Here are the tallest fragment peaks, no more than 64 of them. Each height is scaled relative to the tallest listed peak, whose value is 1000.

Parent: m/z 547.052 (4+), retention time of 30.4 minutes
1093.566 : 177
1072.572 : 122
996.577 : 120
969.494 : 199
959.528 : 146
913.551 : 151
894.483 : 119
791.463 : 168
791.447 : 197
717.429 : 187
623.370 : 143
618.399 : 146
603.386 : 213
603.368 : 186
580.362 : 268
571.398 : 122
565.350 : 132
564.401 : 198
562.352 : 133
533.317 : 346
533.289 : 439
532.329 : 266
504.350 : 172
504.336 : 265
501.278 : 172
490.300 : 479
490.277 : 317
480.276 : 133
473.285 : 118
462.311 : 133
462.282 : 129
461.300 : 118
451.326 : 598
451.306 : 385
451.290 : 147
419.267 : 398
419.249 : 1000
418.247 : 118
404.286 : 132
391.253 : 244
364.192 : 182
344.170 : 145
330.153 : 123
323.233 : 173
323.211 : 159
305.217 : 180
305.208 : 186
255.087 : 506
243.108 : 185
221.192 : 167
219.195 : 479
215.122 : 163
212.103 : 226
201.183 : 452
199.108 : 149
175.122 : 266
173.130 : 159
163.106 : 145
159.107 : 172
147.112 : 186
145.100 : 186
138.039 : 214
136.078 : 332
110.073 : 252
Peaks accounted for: 419.249 = b1; 451.326 = y1; 490.300 = b2; 136.078 = immonium Y; 580.362 = y2; 391.253 = a1; 717.429 = b4; 603.368 = b3; 305.217 = whole tag; 959.528 = b6; 562.352 = y2-H2O
Peptide: [+304.2054]-NALNNQLQEYLEK[+304.2054]
Conf.: very strong
PTMs: an iTRAQ 8-plex tag on the N-terminus and an iTRAQ 8-plex tag on K13; Cleavages seen: 7 of 12; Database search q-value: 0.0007; Source protein: WIT1/2 N-terminal helical bundle domain-containing protein (Ahy_A03g016214, A0A445E2K3); Species: Arachis hypogaea; Observed mass: 2184.179 Da; Stretches of unproven order: N5-Q6, L7-L11

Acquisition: organism=Arachis hypogaea. The enzyme used for digestion was trypsin. The mass spectrometer was TripleTOF 5600.